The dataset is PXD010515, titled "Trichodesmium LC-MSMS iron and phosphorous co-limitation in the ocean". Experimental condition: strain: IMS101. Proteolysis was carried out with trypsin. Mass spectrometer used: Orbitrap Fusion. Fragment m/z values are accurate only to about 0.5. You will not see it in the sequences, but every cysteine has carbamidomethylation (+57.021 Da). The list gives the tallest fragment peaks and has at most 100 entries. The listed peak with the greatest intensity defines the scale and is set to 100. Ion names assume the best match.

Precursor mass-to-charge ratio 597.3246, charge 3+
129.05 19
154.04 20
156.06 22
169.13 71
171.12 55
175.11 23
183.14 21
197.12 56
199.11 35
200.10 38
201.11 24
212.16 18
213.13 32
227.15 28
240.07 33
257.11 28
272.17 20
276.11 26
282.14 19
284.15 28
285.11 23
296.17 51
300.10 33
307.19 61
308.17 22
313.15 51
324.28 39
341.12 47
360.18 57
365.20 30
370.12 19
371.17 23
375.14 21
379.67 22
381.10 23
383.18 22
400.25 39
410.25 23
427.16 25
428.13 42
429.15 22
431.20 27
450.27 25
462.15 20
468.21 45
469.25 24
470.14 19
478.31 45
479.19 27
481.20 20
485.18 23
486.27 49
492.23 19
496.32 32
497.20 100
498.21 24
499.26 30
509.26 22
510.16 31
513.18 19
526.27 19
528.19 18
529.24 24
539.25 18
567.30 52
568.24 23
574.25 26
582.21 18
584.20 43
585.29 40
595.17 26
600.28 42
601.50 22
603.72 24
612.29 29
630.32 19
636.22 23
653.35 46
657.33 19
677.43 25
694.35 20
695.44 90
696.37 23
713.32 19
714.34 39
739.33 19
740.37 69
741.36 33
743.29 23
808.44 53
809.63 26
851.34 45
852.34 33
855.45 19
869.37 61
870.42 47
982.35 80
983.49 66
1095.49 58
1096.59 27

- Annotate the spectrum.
  * 156.06 = y1 +H
* 213.13 = y2 +G
* 360.18 = y3 +F
* 497.20 = y4 +H
* 653.35 = y6 +GV
* 740.37 = y7 +S
* 869.37 = y8 +E
* 982.35 = y9 +L
* 492.23 = y9(2+)
* 1095.49 = y10 +L
* 612.29 = y11(2+) +Q
* 197.12 = b2 +PV
* 296.17 = b3 +V
* 383.18 = b4 +S
* 496.32 = b5 +L
* 567.30 = b6 +A
* 695.44 = b7 +Q
* 808.44 = b8 +L
* 365.20 = b4-H2O
* 478.31 = b5-H2O
* 169.13 = a2
* 498.21 = y4 isotope
* 568.24 = b6 isotope
* 696.37 = b7 isotope
* 741.36 = y7 isotope
* 809.63 = b8 isotope
* 1096.59 = y10 isotope

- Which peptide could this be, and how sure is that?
  PVVSLAQLLESGVHFGH (prob. 0.99)

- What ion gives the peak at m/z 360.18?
  That's y3 at m/z 360.18, in other words the last 3 residues (FGH), charge 1+.

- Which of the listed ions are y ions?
  y1, y2, y3, y4, y6, y7, y8, y9, y10 and y11.

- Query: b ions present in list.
  b2, b3, b4, b5, b6, b7 and b8.

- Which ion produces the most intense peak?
  m/z 497.20 is labelled y4, which refers to the last 4 residues (HFGH), charge 1+.